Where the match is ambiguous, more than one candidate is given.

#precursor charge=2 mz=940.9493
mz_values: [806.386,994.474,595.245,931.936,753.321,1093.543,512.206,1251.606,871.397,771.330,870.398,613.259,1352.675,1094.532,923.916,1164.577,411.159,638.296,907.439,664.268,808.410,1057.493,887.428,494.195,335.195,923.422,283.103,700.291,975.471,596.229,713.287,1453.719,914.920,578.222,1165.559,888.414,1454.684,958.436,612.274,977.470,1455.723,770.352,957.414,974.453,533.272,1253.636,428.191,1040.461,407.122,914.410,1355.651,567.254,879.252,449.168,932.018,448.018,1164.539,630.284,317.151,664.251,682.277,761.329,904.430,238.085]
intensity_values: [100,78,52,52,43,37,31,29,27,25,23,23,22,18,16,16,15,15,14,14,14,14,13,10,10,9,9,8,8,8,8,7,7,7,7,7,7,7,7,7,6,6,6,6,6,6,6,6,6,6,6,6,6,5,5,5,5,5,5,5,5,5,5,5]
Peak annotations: {"335.195": "y3 +TSK", "638.296": "y6 +SSE", "806.386": "y8 +PA", "907.439": "y9 +T", "994.474": "y10 +S", "1093.543": "y11 +V", "1164.577": "y12 +A", "1251.606": "y13 +S", "1352.675": "y14 +T", "1453.719": "y15 +T", "428.191": "b3 +(cam)-QNQ", "630.284": "b5 +TT", "887.428": "b8 +SAV", "974.453": "b9 +S", "283.103": "b2-NH3", "411.159": "b3-NH3", "512.206": "b4-NH3", "612.274": "b5-H2O", "613.259": "b5-NH3", "700.291": "b6-NH3", "770.352": "b7-H2O", "771.330": "b7-NH3", "870.398": "b8-NH3", "957.414": "b9-NH3", "1057.493": "b10-H2O", "931.936": "precursor-H2O(2+)"}
ID: (cam)-QNQTTSAVSTPASSETSK
How sure: 25%
Precursor neutral mass: 1879.884 Da

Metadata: Source organism: Homo sapiens. The sample: strain: FreeStyle 293-F; material: cells; treatment: biotinylated GCGR antagonist; dose: 1 µM; time: 10 min. Proteins were proteolysed with trypsin.